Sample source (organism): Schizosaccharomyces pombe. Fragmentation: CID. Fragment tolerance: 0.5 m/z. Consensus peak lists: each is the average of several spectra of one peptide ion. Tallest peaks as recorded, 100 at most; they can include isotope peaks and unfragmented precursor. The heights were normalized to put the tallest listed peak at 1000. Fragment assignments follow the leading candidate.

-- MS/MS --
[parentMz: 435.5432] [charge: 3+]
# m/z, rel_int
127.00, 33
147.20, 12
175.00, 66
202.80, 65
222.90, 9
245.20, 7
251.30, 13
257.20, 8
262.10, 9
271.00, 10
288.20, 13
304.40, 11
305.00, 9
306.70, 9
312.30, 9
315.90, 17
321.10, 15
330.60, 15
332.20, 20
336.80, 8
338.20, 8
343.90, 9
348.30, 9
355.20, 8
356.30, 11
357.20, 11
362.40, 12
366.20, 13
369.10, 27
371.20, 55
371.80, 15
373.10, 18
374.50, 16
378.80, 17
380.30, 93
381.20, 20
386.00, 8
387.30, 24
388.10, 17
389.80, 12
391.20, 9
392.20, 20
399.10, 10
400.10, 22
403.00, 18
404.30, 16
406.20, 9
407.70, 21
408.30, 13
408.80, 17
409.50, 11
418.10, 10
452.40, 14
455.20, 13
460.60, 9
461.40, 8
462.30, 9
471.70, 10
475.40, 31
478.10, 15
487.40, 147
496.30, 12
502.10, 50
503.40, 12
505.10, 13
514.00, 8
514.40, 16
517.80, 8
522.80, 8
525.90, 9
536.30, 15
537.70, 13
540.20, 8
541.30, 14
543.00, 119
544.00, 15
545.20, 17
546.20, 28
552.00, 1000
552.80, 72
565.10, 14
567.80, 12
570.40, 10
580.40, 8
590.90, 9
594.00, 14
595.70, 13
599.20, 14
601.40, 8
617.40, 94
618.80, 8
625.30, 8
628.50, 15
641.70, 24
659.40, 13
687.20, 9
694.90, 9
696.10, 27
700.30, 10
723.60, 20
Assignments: y(6)-H2O²⁺ at 371.20 | y(6)²⁺ at 380.30 | y(8)²⁺ at 487.40 | y(4) at 502.10 | y(9)-H2O²⁺ or y(9)-NH3²⁺ at 543.00 | b(5) at 546.20 | y(9)²⁺ at 552.00 | y(10)²⁺ at 617.40
Possible identities: {"AMEVDEKPTER": "confident, 99%"}
Modifications: none | Elemental formula: C53H89N15O21S | Cleavages seen: 5 of 10 | Protein match: 26S proteasome regulatory subunit 6A (tbp1, O14126) | Organism: Schizosaccharomyces pombe | Order taken from the database: V4-D5, E6-K7, P8-R11